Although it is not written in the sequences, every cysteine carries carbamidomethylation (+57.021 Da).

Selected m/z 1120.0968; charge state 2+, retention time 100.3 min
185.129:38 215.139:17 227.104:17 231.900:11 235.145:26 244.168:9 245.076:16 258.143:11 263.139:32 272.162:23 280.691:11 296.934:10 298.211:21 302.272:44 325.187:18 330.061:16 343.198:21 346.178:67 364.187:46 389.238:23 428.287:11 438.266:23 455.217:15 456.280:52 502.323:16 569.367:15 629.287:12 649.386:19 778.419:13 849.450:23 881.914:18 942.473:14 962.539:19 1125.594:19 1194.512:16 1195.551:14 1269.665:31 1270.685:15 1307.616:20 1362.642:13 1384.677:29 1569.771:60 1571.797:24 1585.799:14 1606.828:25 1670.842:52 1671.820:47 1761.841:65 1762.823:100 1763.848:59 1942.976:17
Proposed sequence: AIITGITGQDGSYLAEFLLEK (0.99)
Formula: C102H163N23O33
Calculated monoisotopic mass: 2238.1784 Da
Precursor error: +0.3 ppm
Share of listed intensity explained: 37%
Bond coverage: 13 of 20
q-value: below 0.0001
Order not fixed by the main ion series: A1-I2, T4-G5, G8-Q9, G11-S12, L14-A15, L19-K21
Matched peaks:
389.238,y3 +LEK
502.323,y4 +L
649.386,y5 +F
778.419,y6 +E
962.539,y8 +LA
1125.594,y9 +Y
1269.665,y11 +GS
1384.677,y12 +D
1569.771,y14 +GQ
1670.842,y15 +T
185.129,b2 +AI
298.211,b3 +I
456.280,b5 +TG
569.367,b6 +I
258.143,y2-H2O
438.266,b5-H2O
428.287,a5
364.187,int(SYL)

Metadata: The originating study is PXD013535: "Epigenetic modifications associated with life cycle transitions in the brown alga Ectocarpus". Sample: Ectocarpus siliculosus. The digesting enzyme was trypsin. Data were collected with HCD fragmentation on Q Exactive HF-X.